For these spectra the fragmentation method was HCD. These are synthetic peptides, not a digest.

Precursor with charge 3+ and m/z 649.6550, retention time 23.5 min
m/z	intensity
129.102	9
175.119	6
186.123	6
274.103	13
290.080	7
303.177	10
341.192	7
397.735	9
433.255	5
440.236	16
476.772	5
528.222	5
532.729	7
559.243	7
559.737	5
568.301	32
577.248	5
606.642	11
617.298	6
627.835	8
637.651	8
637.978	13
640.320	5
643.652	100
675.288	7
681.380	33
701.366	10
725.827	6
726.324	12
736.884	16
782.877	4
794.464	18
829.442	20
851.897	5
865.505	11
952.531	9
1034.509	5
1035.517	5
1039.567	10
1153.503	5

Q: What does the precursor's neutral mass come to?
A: From (m/z − 1.00728) × 3 we get 1945.943 Da.

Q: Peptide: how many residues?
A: 17 residues long.

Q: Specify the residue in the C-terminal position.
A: R, that is, arginine.

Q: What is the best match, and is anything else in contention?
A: EC(+57.02)GKAFSQSSALIQHQR (0.99)

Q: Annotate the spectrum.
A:
| m/z | ion |
|---|---|
| 175.119 | y1 |
| 186.123 | GK internal |
| 290.080 | b2 |
| 303.177 | y2 |
| 341.192 | y5 2+ |
| 397.735 | y6 2+ |
| 433.255 | y7 2+ |
| 440.236 | y3 |
| 476.772 | y8 2+ |
| 528.222 | b5-H2O |
| 532.729 | b10-H2O 2+ |
| 568.301 | y4 |
| 577.248 | b11 2+ |
| 606.642 | y16 3+ |
| 627.835 | y11 2+ |
| 643.652 | precursor-H2O 3+ |
| 675.288 | b6-H2O |
| 681.380 | y5 |
| 701.366 | y12 2+ |
| 736.884 | y13 2+ |
| 794.464 | y6 |
| 829.442 | y15 2+ |
| 865.505 | y7 |
| 952.531 | y8 |
| 1039.567 | y9 |
| 1153.503 | b11 |